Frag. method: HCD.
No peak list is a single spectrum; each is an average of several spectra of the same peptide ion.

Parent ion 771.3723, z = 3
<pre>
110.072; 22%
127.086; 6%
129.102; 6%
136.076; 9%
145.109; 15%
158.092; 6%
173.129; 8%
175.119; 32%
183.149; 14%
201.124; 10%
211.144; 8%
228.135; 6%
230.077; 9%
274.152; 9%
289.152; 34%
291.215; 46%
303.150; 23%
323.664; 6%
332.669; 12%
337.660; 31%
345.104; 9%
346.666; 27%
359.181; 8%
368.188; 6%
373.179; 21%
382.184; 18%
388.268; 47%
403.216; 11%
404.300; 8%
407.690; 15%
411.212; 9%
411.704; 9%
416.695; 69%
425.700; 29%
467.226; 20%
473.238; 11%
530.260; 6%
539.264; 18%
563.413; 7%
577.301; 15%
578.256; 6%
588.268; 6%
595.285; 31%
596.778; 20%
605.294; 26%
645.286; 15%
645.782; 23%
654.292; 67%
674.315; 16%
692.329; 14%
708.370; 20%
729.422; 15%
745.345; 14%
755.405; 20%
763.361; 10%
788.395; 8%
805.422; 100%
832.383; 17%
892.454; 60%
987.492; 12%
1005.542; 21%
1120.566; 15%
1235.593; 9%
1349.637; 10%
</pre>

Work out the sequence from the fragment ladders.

Neutral precursor mass: 2311.095 Da, from m/z 771.3723 at charge 3+.

y ladder, starting at 19.018 for water plus a proton, read from the C-terminus:
y1 175.119: +156.101 = R
y3 467.226: +292.107 = a gap, perhaps E + Y
y4 595.285: +128.059 = Q
y5 708.370: +113.085 = L/I
y6 805.422: +97.052 = P
y7 892.454: +87.032 = S
y8 1005.542: +113.088 = L/I
y9 1120.566: +115.024 = D
y10 1235.593: +115.027 = D
y11 1349.637: +114.044 = N
What is left from the last y ion to MH+: 962.47 = a gap, left open

b series from the N-terminal end, starting value H+ (1.007):
b1 274.152: +273.145 = E with the terminal +144.10
b2 411.212: +137.060 = H
b4 605.294: +194.082 = a gap, perhaps G + H
b5 692.329: +87.035 = S
b6 763.361: +71.032 = A

Joining the ladders at b 763.361 and y 1349.637: 200.11 = a gap, perhaps L/I + S, or T + V

The steps fix (+144.10)-EH<gap 194.082>SA<gap 200.11>NDDLSPLQ<gap 292.107>R, where a mass stands for residues that they leave open. Each L may be isoleucine.

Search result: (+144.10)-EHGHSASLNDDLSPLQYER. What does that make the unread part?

194.082 = GH (calculated 194.080)
200.11 = SL (calculated 200.116)
292.107 = YE (calculated 292.106)
Whole peptide: calculated 2311.095 Da, measured 2311.095.

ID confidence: very high
Peak identities: 110.072 (imm H) | 136.076 (imm Y) | 145.109 (whole tag) | 158.092 (y1-17) | 173.129 (internal SL-28) | 175.119 (y1) | 183.149 (internal PL-28) | 201.124 (internal SL) | 211.144 (internal PL) | 228.135 (internal LN) | 230.077 (internal ND) | 274.152 (b1) | 303.150 (b4^2+) | 337.660 (b5-18^2+) | 345.104 (internal NDD) | 346.666 (b5^2+) | 373.179 (b6-18^2+) | 382.184 (b6^2+) | 403.216 (y6^2+) | 411.212 (b2) | 416.695 (b7-18^2+) | 425.700 (b7^2+) | 467.226 (y3) | 473.238 (b8-18^2+) | 530.260 (b9-18^2+) | 539.264 (b9^2+) | 577.301 (a4) | 578.256 (y4-17) | 588.268 (b10-17^2+) | 595.285 (y4) | 596.778 (b10^2+) | 605.294 (b4) | 645.286 (b11-18^2+) | 645.782 (b11-17^2+) | 654.292 (b11^2+) | 674.315 (b5-18) | 692.329 (b5) | 708.370 (y5) | 745.345 (b6-18) | 763.361 (b6) | 788.395 (y6-17) | 805.422 (y6) | 832.383 (b7-18) | 892.454 (y7) | 1005.542 (y8) | 1120.566 (y9) | 1235.593 (y10) | 1349.637 (y11)